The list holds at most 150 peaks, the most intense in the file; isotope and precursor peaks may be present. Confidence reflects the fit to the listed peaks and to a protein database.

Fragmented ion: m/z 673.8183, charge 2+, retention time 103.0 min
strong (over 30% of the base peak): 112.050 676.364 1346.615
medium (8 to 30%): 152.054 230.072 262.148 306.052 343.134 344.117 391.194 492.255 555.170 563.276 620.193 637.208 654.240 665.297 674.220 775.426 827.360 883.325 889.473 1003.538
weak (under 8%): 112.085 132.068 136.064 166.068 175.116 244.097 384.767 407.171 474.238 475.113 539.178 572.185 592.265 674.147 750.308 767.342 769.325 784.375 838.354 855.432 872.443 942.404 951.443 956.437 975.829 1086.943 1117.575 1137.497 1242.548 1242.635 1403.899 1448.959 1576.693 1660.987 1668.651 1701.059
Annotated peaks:
175.116 y1 +R
262.148 y2 +S
391.194 y3 +E
563.276 y5 +AT
676.364 y6 +L
775.426 y7 +V
889.473 y8 +N
1117.575 y10 +NN
230.072 b2 +DN
344.117 b3 +N
956.437 b9
474.238 y4-H2O
872.443 y8-NH3
555.170 b5-NH3
654.240 b6-NH3
767.342 b7-NH3
838.354 b8-NH3
665.297 parent-NH3^2
1346.615 parent
343.134 internal NNN
112.085 R-NH3 immonium
Best match: DNNNNVLATESR
Match confidence: confident, 99%
PTMs: none; Elemental formula: C52H87N19O23; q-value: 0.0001; Order not shown by the fragments: D1-N2, A8-T9

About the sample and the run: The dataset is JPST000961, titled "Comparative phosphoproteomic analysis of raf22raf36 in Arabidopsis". Sampled organism(s): Arabidopsis thaliana. The proteins had been digested by trypsin. Data were collected on TripleTOF 5600.